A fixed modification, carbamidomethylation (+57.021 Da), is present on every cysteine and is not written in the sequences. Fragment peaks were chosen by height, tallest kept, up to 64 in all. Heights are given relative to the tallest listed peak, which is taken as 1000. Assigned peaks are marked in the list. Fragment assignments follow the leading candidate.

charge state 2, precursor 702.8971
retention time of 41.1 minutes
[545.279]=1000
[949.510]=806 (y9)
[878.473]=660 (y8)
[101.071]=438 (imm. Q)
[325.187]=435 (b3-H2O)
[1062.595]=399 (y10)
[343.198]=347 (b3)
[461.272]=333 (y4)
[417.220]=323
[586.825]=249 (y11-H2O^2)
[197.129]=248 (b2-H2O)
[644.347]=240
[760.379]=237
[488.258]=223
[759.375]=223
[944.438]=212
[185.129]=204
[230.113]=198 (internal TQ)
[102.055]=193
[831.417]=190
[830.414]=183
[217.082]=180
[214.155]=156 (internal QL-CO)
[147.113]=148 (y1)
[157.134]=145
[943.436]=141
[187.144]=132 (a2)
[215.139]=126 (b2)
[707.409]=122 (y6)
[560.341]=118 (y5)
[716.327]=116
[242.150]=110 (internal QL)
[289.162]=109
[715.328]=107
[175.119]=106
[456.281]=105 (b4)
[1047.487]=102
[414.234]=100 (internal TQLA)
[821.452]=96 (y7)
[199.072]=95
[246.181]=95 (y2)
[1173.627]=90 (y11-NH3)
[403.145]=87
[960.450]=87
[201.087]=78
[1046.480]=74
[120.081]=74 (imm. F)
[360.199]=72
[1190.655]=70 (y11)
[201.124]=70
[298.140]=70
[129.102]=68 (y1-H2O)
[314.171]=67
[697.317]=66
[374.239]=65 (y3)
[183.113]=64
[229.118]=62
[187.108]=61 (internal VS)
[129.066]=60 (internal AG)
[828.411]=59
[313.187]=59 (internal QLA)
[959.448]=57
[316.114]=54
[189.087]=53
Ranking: {"LTQLAGNFVSQVK": "99%"}
PTMs: none
Theoretical neutral mass: 1403.7773 Da
Error: +1.7 ppm
Share of listed intensity explained: 53%
Bonds covered: 11 of 12
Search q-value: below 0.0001
Taxon: Cupriavidus necator
Residues whose order the peaks leave open: L1-T2
Likely also present: IAEEGGSALDLSEADVGAGAGGR, 3+, precursor 701.34. Ions: y1 175.119; b2 185.129; y3 289.162; b3 314.171; y4 360.199; y5 417.220; y6 488.258; y7 545.279; y8 644.347; b8 715.328; y9 759.375; b9 828.411; y10 830.414; b10 943.436; y11 959.448; y12 1046.480

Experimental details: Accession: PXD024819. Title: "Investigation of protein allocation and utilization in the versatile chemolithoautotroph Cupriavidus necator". Sampled organism(s): Cupriavidus necator H16. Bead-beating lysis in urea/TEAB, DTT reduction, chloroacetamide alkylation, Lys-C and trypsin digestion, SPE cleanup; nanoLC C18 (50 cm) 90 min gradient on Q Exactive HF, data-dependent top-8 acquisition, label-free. The proteins underwent trypsin digestion. Acquired on Q Exactive HF with HCD.